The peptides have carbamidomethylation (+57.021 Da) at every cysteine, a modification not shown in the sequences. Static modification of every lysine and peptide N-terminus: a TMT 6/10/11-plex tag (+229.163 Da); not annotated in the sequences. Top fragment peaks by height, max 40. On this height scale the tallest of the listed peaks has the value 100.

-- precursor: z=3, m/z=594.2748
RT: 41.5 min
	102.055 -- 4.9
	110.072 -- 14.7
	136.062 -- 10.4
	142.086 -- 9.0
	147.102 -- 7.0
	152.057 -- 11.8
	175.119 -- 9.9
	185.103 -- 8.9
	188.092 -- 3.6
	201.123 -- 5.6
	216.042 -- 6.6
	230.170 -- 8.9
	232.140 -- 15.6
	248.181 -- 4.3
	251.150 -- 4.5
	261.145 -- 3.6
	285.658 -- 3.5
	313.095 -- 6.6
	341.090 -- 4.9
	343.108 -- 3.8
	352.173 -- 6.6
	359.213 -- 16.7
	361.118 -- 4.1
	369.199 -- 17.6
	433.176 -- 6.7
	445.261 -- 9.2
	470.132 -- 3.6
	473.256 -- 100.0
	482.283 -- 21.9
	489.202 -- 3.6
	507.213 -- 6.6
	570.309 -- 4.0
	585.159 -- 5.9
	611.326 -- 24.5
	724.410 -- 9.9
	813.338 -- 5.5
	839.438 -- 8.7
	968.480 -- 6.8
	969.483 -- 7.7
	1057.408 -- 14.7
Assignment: ENPY[Phospho]EDIELHGR
Posterior probability: 0.99
Other possibilities: none
Modified residues: phosphorylation on Y4
Bonds covered: 11 of 11
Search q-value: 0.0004
From protein: DENN domain-containing protein 2A (DENND2A, Q9ULE3)
Protein positions: 380-391
Measured neutral mass: 1779.803 Da
What each peak is: [(473.256, "b(2)"), (611.326, "y(5)"), (482.283, "y(4)"), (369.199, "y(3)"), (359.213, "b(1)"), (232.140, "y(2)"), (1057.408, "b(6)"), (110.072, "imm H"), (175.119, "y(1)"), (724.410, "y(6)"), (445.261, "a(2)"), (185.103, "y(3)++"), (230.170, "whole tag"), (839.438, "y(7)"), (969.483, "y(8) isotope"), (968.480, "y(8)"), (313.095, "internal PY[Phospho]-CO"), (352.173, "y(3)-NH3"), (216.042, "imm Y(ph)"), (585.159, "internal PY[Phospho]ED"), (813.338, "b(4)"), (102.055, "imm E"), (341.090, "internal PY[Phospho]"), (251.150, "internal LH"), (570.309, "b(3)"), (470.132, "internal PY[Phospho]E")]

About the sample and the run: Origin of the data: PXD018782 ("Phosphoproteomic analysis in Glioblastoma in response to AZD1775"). The sample originates from Homo sapiens. Sample conditions: strain: patient-derived xenograft line GBM22; material: glioblastoma xenograft tumour tissue; health: glioblastoma; method: TMT10plex labelling. The digesting enzyme was trypsin. Fragmentation was carried out by HCD.